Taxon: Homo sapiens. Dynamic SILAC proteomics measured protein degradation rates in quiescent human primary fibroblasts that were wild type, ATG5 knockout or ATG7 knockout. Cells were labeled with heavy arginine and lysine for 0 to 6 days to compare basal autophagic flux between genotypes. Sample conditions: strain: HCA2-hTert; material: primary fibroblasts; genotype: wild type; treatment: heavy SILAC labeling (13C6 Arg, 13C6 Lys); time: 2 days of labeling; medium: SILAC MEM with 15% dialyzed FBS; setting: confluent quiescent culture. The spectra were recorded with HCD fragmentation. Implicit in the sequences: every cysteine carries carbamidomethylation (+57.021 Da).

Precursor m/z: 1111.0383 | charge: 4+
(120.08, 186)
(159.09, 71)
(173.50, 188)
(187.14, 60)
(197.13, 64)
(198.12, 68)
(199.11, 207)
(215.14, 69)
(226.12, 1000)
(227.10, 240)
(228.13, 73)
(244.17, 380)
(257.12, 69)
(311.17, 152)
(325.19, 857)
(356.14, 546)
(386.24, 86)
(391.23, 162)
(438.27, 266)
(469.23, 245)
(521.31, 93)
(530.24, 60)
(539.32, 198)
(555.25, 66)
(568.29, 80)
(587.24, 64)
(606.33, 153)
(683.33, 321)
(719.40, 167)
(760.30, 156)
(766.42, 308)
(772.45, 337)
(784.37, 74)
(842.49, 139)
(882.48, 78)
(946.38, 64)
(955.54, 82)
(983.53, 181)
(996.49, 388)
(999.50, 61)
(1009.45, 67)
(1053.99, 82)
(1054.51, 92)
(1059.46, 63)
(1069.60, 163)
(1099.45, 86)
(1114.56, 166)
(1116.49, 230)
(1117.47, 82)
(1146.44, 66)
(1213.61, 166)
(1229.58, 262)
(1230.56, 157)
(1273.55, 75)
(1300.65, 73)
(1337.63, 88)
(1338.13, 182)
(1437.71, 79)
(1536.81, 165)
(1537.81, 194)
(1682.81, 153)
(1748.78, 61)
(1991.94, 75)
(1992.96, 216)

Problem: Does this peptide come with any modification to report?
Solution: Modifications to report: none.

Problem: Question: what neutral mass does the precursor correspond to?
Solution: 4440.124 Da. Working: subtract the proton mass 1.00728 from the m/z, then multiply by 4.

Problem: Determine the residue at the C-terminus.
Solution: Lysine, symbol K.

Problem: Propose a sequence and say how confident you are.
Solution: AMQQADDWLGIPQVITPEEIVDPNVDEHSVMTYLSQFPK, 99%

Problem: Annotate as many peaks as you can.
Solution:
mz,ion
120.08,imm. F
159.09,imm. W
244.17,y2+
311.17,internal-PNV
325.19,internal-PQV
356.14,internal-PEE
391.23,y3+
438.27,internal-IPQV
469.23,internal-PEEI
530.24,b5+
539.32,internal-PQVIT
568.29,internal-PEEIV
606.33,y5+
683.33,internal-PEEIVD
719.40,y6+
760.30,b7+
882.48,y7+
946.38,b8+
983.53,y8+
996.49,y17++
1053.99,y18++
1059.46,b9+
1099.45,b10-NH3+
1114.56,y9+
1116.49,b10+
1213.61,y10+
1229.58,b11+
1300.65,y11+
1337.63,y23++
1338.13,y23++ isotope
1437.71,y12+
1682.81,y30-H2O++
1991.94,y17+

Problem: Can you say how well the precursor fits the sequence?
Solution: The error is -1.2 ppm relative to the theoretical m/z of 1111.0396.

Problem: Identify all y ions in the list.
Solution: y2, y3, y5, y6, y7, y8, y9, y10, y11, y12, y17, y18 and y23.

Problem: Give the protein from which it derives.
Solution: Filamin-A (FLNA, P21333), residues 228 to 266.